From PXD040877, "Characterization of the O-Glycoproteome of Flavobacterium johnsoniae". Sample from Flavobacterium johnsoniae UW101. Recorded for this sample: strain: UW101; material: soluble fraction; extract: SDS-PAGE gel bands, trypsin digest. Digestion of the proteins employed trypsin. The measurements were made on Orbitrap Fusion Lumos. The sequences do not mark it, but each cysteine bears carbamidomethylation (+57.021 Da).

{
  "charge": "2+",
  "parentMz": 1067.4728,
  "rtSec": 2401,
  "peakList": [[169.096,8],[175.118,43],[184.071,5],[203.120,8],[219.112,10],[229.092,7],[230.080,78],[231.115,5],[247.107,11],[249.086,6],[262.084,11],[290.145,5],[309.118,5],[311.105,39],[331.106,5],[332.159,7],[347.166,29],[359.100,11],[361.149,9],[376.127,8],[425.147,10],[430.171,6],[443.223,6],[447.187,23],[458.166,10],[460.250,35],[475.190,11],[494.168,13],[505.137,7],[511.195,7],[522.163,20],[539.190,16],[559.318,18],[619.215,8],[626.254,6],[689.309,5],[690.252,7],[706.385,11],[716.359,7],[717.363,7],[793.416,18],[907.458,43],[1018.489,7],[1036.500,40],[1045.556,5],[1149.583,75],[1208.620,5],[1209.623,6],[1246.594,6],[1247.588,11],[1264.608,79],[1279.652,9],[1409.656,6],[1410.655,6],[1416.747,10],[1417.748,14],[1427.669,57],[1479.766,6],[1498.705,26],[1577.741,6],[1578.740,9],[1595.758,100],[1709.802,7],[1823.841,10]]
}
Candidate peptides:
1. YM[Oxidation]NNPAYDLENSFVLGDR: 99%
Elemental formula: C93H136N24O32S
Theoretical neutral mass: 2132.9473 Da
Precursor mass error: -7.6 ppm
Matched intensity: 78%
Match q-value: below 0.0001
Precursor neutral mass: 2132.931 Da
Ions assigned:
| m/z | ion |
|---|---|
| 1595.758 | y14 |
| 1264.608 | y11 |
| 1149.583 | y10 |
| 1427.669 | y12 |
| 907.458 | y8 |
| 175.118 | y1 |
| 1036.500 | y9 |
| 311.105 | b2 |
| 460.250 | y4 |
| 347.166 | y3 |
| 1498.705 | y13 |
| 447.187 | int PAYD |
| 522.163 | b4-17 |
| 793.416 | y7 |
| 559.318 | y5 |
| 539.190 | b4 |
| 475.190 | b4-64 |
| 706.385 | y6 |
| 247.107 | b2-64 |
| 262.084 | int M[Oxidation]N |
| 1247.588 | y11-17 |
| 1823.841 | y16 |
| 425.147 | b3 |
| 1578.740 | y14-17 |
| 361.149 | b3-64 |
| 169.096 | int PA |
| 376.127 | int M[Oxidation]NN |
| 619.215 | b5-17 |
| 1018.489 | y9-18 |
| 229.092 | int NN |
| 332.159 | int PAY |
| 1709.802 | y15 |
| 511.195 | a4 |
| 690.252 | b6-17 |
| 443.223 | y4-17 |
| 1410.655 | y12-17 |
| 1409.656 | y12-18 |
| 1246.594 | y11-18 |
| 1577.741 | y14-18 |
| 290.145 | y2 |
| 689.309 | int PAYDLE |